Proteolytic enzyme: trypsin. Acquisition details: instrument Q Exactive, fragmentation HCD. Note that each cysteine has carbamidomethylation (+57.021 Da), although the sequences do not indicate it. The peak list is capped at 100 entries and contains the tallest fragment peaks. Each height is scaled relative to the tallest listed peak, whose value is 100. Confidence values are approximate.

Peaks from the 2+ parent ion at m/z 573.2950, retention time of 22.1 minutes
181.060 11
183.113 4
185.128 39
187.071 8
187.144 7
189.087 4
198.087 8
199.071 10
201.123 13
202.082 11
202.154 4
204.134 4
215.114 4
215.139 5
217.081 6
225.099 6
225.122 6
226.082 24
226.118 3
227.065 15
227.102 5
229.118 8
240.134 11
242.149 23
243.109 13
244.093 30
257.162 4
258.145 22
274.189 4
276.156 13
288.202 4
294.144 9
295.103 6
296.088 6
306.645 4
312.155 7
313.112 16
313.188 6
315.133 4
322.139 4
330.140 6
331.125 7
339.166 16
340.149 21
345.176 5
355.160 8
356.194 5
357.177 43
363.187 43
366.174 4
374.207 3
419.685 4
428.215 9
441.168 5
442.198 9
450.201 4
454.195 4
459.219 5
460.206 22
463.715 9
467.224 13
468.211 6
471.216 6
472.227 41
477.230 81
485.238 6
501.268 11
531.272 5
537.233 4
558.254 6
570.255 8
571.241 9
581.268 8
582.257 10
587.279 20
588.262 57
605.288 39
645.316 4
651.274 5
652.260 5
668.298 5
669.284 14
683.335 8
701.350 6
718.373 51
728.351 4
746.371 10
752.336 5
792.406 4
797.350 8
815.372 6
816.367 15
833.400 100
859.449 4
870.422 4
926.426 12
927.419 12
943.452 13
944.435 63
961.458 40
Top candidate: ALQDLQNSEK, probability 99%
Elemental formula: C47H80N14O19; Precursor mass error: +2.6 ppm; Explained intensity: 67%; Bonds covered: 7 of 9; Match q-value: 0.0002; Observed mass: 1144.575 Da; Residues the ladder does not order: A1-L2, E9-K10
Matched peaks:
185.128 → b2
189.087 → internal SE-CO
199.071 → internal SE-H2O
201.123 → internal DL-CO
202.082 → internal NS
215.114 → internal QN-CO
217.081 → internal SE
229.118 → internal DL
242.149 → internal LQ
243.109 → internal QN
244.093 → internal QD
258.145 → y2-H2O
276.156 → y2
294.144 → y5-H2O²⁺
313.112 → internal NSE-H2O
313.188 → b3
330.140 → internal QNS
331.125 → internal NSE
345.176 → y3-H2O
356.194 → internal LQN
357.177 → internal LQD
363.187 → y3
428.215 → b4
459.219 → y4-H2O
460.206 → y4-NH3
471.216 → internal DLQN
472.227 → y8-H2O²⁺
477.230 → y4
485.238 → internal QDLQ
587.279 → y5-H2O
588.262 → y5-NH3
605.288 → y5
701.350 → y6-NH3
718.373 → y6
816.367 → y7-NH3
833.400 → y7
943.452 → y8-H2O
944.435 → y8-NH3
961.458 → y8